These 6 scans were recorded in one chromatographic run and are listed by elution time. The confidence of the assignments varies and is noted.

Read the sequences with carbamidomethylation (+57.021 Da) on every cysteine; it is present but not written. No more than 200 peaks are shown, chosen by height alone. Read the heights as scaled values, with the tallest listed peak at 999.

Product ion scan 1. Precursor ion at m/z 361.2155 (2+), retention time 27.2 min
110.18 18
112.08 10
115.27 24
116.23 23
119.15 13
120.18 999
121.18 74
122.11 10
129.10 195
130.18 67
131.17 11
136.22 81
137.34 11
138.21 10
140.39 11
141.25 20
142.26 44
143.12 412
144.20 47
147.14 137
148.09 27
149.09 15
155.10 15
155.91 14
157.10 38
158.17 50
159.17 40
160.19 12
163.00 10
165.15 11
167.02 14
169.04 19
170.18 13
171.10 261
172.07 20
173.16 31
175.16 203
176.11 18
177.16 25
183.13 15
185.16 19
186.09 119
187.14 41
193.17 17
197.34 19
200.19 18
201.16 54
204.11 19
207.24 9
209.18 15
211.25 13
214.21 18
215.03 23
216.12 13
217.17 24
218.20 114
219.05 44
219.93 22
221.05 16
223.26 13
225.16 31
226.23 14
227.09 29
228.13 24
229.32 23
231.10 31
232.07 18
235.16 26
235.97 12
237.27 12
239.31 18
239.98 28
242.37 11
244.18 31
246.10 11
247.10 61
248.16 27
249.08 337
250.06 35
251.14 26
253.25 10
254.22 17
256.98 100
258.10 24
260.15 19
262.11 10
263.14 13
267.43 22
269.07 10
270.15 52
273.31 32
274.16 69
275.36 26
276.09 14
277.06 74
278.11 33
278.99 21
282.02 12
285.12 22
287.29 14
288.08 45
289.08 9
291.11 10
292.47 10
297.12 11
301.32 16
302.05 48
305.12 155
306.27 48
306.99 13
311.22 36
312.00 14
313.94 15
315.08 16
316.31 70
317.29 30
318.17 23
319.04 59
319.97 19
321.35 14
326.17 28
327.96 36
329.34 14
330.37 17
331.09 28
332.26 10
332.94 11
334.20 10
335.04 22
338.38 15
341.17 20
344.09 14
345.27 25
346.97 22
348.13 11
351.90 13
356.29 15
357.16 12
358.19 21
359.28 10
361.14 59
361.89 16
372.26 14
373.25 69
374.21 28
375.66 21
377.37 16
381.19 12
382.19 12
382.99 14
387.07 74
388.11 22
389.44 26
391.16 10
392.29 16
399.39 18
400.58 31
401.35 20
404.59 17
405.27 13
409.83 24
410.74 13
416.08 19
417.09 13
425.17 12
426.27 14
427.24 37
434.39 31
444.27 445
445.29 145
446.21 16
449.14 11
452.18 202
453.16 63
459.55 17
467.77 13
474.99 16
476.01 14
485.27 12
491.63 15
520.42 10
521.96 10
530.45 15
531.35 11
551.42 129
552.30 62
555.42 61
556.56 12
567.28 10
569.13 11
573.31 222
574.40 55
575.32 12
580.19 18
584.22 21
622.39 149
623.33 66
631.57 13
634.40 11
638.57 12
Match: VAVFSAK (90%)
Peak labels: 120.18 imm. F, 129.10 y1-H2O+, 143.12 a2+, 147.14 y1+, 171.10 b2+, 218.20 y2+, 270.15 b3+, 305.12 y3+, 452.18 y4+, 453.16 y4+ M+1, 551.42 y5+, 552.30 y5+ M+1, 622.39 y6+, 623.33 y6+ M+1

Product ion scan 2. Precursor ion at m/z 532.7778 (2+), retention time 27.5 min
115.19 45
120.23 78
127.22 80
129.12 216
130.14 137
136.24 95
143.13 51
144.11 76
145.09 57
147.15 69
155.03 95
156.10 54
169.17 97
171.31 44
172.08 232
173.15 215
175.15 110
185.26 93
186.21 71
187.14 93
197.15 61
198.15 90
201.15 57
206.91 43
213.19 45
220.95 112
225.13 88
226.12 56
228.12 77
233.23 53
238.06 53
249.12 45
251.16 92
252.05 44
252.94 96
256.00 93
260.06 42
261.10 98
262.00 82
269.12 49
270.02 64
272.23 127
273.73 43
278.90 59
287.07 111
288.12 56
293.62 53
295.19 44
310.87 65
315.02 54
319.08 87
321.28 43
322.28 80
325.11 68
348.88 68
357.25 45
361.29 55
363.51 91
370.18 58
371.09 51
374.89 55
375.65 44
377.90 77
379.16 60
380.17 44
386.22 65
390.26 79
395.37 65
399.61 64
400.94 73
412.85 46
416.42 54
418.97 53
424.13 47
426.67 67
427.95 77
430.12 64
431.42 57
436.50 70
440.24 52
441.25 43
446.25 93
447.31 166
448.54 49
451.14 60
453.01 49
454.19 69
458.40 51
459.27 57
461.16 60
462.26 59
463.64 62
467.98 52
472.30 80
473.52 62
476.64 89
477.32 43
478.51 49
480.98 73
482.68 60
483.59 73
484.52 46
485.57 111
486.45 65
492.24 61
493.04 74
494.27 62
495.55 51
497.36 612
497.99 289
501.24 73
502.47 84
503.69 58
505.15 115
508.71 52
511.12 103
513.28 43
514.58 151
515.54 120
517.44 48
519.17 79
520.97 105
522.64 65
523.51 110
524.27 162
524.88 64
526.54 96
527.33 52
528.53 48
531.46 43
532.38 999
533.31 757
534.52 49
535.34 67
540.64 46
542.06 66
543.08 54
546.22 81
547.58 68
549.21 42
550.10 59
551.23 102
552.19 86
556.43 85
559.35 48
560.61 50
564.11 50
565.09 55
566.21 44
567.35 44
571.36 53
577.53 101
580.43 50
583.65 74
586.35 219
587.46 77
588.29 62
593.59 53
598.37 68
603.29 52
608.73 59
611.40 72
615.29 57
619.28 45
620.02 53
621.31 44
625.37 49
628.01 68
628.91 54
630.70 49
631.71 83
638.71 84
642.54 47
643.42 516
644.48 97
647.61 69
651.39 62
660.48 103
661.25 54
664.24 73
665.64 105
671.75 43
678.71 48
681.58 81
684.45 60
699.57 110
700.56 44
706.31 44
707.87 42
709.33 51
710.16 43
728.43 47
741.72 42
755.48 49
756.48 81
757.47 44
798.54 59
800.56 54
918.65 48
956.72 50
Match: unassigned

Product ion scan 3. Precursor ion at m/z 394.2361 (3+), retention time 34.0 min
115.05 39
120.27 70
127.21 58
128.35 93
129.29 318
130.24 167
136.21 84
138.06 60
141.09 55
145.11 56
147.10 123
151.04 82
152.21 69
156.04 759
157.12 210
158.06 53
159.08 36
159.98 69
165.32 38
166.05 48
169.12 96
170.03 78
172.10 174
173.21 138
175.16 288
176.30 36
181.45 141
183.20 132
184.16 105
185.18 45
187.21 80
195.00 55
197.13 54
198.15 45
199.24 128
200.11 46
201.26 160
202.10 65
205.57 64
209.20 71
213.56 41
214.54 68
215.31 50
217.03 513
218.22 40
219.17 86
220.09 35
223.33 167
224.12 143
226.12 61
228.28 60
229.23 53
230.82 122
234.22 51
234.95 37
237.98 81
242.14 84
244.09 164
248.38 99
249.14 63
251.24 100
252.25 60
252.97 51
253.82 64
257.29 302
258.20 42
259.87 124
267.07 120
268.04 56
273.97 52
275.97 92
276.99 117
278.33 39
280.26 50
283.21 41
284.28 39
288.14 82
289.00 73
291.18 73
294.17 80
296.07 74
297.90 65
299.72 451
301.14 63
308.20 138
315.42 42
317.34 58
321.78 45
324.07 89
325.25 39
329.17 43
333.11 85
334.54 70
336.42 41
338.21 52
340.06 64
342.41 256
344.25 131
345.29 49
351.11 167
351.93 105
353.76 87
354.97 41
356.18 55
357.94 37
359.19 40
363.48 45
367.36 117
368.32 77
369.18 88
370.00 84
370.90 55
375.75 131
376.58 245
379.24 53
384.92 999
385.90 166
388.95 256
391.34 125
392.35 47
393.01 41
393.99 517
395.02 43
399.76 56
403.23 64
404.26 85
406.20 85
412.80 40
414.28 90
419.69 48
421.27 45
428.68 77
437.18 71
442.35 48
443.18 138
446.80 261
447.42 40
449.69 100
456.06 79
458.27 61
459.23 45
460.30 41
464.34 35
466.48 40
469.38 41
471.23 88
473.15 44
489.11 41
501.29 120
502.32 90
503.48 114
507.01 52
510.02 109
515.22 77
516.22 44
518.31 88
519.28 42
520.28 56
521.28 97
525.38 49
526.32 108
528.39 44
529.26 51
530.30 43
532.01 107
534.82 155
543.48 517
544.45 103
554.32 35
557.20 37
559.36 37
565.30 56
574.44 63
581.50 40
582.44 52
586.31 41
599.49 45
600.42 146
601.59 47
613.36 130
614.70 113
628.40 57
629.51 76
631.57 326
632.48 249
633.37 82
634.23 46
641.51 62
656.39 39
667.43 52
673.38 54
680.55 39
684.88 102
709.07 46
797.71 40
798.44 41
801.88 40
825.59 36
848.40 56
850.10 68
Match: unidentified

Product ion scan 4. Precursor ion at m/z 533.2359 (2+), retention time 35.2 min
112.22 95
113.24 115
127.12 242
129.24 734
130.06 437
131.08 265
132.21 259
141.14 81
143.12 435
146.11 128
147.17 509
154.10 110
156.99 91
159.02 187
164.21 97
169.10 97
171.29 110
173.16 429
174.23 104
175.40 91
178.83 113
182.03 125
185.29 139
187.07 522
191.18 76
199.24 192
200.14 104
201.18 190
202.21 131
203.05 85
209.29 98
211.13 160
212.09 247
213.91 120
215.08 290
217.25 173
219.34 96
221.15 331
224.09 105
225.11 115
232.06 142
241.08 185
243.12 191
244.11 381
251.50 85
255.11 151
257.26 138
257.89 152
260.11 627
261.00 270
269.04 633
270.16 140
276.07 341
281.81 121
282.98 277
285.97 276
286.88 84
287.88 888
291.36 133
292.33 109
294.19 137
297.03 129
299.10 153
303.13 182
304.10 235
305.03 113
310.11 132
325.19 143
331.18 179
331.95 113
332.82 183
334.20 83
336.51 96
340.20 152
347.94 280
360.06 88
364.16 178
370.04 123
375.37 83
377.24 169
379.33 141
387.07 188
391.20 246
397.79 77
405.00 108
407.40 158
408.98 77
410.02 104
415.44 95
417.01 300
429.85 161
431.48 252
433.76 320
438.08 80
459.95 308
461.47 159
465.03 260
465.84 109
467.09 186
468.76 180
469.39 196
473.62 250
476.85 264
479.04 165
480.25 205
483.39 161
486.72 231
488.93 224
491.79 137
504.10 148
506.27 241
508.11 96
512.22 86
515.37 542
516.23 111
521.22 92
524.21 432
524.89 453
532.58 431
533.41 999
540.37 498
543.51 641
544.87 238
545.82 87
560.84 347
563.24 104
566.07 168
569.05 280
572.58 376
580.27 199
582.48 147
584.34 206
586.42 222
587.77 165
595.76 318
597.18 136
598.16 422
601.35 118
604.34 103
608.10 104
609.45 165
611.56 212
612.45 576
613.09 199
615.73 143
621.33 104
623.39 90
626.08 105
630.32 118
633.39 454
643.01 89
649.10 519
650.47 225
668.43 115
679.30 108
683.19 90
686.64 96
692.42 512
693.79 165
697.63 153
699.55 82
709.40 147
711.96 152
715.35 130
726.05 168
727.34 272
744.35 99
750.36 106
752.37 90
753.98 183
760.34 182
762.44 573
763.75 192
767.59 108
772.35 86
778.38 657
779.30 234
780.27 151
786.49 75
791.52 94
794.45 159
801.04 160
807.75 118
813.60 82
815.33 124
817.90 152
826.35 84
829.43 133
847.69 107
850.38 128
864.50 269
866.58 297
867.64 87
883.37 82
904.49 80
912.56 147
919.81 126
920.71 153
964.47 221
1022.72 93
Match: no peptide assigned

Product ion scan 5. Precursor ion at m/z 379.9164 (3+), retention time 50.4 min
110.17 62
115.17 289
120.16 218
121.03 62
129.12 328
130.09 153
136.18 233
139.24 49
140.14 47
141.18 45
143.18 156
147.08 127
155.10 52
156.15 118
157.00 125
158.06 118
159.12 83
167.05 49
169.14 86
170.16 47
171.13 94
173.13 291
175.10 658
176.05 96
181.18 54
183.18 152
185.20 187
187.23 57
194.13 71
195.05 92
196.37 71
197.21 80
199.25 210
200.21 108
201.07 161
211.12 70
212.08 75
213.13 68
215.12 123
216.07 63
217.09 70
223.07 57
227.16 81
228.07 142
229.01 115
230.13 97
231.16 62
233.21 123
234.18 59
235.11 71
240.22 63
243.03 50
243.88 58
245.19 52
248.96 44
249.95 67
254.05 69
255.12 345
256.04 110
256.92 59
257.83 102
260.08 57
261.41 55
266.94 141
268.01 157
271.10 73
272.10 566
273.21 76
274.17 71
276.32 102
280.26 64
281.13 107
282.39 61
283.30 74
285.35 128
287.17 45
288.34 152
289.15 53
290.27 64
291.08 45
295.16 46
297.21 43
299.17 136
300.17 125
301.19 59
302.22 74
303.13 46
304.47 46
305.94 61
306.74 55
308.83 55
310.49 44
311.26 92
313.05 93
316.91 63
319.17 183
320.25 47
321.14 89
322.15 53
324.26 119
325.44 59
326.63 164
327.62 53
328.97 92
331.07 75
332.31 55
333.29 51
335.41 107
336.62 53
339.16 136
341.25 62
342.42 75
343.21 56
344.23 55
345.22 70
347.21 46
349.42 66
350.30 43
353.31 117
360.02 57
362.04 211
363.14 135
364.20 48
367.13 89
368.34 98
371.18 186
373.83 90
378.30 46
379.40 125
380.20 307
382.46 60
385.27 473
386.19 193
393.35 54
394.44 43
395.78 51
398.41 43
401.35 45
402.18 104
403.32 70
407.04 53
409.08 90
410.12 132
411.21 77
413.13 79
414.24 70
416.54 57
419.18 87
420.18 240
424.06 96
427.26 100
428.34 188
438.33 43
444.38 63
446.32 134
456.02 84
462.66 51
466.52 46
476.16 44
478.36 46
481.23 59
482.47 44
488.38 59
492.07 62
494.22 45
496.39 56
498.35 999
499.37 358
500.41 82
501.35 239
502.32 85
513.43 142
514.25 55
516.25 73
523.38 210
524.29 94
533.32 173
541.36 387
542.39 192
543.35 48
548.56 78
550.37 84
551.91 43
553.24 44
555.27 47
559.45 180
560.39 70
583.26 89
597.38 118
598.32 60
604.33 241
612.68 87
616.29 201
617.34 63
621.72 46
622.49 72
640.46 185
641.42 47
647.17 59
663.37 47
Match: LVLAVGSLPIR (55%)
Peak labels: 175.10 y1+, 288.34 y2+, 385.27 y3+, 496.39 b5+, 498.35 y4+, 499.37 y4+ M+1, 640.46 b7+, 641.42 b7+ M+1

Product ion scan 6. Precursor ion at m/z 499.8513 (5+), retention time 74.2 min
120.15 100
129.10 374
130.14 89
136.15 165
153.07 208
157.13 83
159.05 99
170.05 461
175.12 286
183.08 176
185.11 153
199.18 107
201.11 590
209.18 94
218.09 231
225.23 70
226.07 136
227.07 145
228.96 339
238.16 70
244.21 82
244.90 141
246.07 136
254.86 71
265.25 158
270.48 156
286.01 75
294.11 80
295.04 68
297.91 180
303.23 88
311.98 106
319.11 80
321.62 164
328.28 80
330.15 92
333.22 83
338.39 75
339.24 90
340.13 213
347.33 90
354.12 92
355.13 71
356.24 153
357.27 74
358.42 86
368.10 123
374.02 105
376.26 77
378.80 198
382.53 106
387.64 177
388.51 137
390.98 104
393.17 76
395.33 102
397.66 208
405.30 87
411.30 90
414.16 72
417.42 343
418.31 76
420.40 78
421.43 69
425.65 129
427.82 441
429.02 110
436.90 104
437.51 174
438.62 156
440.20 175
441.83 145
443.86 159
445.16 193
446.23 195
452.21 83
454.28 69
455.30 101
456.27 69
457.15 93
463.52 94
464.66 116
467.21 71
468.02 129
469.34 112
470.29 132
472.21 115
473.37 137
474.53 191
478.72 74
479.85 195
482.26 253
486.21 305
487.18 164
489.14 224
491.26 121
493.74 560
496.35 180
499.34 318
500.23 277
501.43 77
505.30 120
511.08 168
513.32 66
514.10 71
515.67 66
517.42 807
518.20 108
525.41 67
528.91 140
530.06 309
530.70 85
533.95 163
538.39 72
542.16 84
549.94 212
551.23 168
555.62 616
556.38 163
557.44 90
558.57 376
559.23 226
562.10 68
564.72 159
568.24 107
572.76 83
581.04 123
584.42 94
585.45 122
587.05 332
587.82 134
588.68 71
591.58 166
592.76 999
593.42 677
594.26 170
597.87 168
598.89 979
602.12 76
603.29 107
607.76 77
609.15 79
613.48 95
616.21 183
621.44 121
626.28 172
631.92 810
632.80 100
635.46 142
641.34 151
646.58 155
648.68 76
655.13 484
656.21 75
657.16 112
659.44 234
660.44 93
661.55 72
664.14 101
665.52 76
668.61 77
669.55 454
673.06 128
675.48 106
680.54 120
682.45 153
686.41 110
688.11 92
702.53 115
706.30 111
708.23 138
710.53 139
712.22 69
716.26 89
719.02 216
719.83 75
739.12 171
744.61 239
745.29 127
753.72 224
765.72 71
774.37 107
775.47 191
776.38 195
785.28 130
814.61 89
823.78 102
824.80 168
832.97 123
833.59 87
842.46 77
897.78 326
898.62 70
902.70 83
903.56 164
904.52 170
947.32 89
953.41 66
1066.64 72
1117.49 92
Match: no peptide assigned

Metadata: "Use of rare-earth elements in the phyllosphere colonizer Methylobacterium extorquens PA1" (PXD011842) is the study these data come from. In terms of species, the sample is from Methylorubrum extorquens PA1. Recorded for this sample: strain: PA1; material: bacterial cells; setting: in planta (Arabidopsis thaliana phyllosphere). Peptides were generated by digestion with trypsin. Instrument and fragmentation method: Orbitrap Fusion, HCD. Fragment tolerance: 0.5 m/z.